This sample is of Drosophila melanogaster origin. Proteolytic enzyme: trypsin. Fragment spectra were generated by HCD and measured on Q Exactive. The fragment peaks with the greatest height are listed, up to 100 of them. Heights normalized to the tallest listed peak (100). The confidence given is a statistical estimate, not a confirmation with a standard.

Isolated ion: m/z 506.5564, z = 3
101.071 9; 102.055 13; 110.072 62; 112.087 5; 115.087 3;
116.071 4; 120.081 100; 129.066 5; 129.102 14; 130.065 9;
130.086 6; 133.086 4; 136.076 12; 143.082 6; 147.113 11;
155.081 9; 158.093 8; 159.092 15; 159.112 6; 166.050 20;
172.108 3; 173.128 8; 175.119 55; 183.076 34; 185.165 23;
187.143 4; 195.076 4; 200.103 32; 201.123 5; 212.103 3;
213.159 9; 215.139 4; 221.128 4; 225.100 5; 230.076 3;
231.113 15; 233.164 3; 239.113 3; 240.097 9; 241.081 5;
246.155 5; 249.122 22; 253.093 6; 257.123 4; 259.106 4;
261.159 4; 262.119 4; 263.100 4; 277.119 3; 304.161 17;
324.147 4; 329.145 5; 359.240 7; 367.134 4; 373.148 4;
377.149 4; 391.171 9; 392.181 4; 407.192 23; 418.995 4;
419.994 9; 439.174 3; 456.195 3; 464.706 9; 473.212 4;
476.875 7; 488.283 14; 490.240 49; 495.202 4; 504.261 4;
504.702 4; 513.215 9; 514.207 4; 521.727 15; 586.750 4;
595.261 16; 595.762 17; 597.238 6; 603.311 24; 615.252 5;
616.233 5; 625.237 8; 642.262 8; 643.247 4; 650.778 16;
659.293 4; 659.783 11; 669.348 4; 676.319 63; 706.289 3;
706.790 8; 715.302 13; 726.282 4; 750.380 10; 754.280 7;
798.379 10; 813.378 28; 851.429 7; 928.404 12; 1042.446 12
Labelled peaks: imm(Q) 101.071, imm(E) 102.055, imm(H) 110.072, imm(R-NH3) 112.087, imm(F) 120.081, y1-NH3 158.093, imm(W) 159.092, a2 172.108, y1 175.119, b2-NH3 183.076, b2 200.103, int(DH-CO) 225.100, int(ND) 230.076, int(EF-CO) 249.122, int(DH) 253.093, int(EF-H2O) 259.106, int(FN) 262.119, int(EF) 277.119, y2 304.161, int(HW) 324.147, b3 329.145, int(NDH) 367.134, y5++ 407.192, int(DHW) 439.174, y6-NH3++ 456.195, y6++ 464.706, y3-NH3 473.212, y3 490.240, y7-NH3++ 513.215, int(FNDH) 514.207, y7++ 521.727, y8-NH3++ 586.750, y8++ 595.261, y8++ iso1 595.762, y9-H2O++ 650.778, y4-NH3 659.293, y9++ 659.783, y4 676.319, y10-NH3++ 715.302, y5 813.378, y6 928.404, y7 1042.446
Ranking: {"AQEFNDHWWER": "very strong"}
Mods: none; Calculated mass: 1516.6484 Da; Precursor error: -0.7 ppm; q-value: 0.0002; Protein match: G patch domain-containing protein 4 (Dmel\CG15561, Q9V9Z8); Protein positions: 46-56; Protein's organism: Drosophila melanogaster; Observed mass: 1516.647 Da; Order taken from the database: A1-Q2